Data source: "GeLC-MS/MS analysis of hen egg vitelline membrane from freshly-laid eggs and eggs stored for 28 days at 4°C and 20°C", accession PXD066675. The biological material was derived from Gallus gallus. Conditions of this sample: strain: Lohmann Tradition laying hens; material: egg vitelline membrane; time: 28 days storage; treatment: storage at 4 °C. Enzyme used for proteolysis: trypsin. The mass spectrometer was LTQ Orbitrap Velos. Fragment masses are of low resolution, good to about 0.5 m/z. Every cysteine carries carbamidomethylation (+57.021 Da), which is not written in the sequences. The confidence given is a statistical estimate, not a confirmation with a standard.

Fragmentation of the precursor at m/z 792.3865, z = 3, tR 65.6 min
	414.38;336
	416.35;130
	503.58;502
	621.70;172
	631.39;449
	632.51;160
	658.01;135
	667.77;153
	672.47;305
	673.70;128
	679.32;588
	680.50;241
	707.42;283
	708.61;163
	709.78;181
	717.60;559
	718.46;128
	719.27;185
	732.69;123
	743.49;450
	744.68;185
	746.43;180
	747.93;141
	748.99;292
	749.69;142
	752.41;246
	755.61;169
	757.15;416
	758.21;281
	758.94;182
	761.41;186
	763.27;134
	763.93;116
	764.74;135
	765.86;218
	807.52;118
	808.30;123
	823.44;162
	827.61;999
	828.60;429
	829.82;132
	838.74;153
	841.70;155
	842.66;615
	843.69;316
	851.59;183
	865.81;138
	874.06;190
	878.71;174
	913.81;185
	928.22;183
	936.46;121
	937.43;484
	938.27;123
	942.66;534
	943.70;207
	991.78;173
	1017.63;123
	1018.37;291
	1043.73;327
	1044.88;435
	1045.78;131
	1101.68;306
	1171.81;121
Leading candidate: CREILAVDCSQTDPVQSQLR
Confidence: secure
Molecular formula: C96H163N31O35S2 | Monoisotopic mass: 2374.1369 Da | Mass error: +0.3 ppm | Bond coverage: 12 of 19 | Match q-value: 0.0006 | Measured neutral mass: 2374.138 Da | Residues whose order the peaks leave open: C1-L5, D8-S10, L19-R20
Peak annotations: 414.38 (y7 2+), 416.35 (y3), 503.58 (y4), 631.39 (y5), 632.51 (y5 M+1), 672.47 (b5), 717.60 (b12 2+), 743.49 (b6), 744.68 (b6 M+1), 823.44 (b14 2+), 827.61 (y7), 828.60 (y7 M+1), 842.66 (b7), 843.69 (b7 M+1), 928.22 (b16-H2O 2+), 937.43 (b16 2+), 942.66 (y8), 943.70 (y8 M+1), 1043.73 (y9), 1044.88 (b18 2+), 1171.81 (y10)